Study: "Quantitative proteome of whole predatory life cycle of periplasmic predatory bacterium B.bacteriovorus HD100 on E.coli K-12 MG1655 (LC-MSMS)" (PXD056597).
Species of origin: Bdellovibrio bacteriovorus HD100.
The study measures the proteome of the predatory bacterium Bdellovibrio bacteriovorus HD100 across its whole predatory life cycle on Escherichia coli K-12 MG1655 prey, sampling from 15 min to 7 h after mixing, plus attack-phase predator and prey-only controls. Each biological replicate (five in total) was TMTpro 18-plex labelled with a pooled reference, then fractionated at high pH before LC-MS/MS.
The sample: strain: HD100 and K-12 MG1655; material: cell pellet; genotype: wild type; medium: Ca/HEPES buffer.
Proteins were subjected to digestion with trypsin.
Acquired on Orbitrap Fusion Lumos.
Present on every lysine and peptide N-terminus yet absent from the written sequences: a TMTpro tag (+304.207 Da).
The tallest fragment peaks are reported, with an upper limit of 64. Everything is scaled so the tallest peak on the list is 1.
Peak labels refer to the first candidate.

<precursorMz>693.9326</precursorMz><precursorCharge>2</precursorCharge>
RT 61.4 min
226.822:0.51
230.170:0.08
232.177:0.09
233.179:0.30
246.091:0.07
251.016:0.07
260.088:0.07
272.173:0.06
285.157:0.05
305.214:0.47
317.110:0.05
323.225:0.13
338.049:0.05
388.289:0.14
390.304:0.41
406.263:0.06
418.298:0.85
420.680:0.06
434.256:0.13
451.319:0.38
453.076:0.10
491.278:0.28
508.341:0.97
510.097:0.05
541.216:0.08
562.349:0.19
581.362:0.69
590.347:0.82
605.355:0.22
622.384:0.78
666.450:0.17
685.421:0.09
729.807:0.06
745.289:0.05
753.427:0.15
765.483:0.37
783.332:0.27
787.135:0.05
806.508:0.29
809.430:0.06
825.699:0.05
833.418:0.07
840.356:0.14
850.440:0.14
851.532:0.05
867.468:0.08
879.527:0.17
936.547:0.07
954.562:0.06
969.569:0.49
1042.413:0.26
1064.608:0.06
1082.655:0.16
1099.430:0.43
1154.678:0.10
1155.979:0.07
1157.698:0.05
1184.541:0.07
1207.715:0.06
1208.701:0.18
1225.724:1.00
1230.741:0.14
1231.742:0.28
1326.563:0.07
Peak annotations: 508.341 (y2), 418.298 (b1), 622.384 (y3), 581.362 (b2), 969.569 (y6), 305.214 (tag ion), 390.304 (a1), 451.319 (y1), 765.483 (b4), 806.508 (y5), 605.355 (y3-NH3), 879.527 (b5), 666.450 (a3), 685.421 (precursor-NH3++), 936.547 (b6), 851.532 (a5)
Likeliest peptide: IYLANGK (0.95)
Modifications: only the fixed ones; Formula: C52[13C]14H109N11[15N]4O16; Error: -1.5 ppm; Cleavages seen: 5 of 6; Source protein: Outer membrane lipoprotein carrier protein (lolA, Q6MGT0); Protein positions: 64-70; Species: Bdellovibrio bacteriovorus; Observed mass: 1385.851 Da; Order not shown by the fragments: L3-A4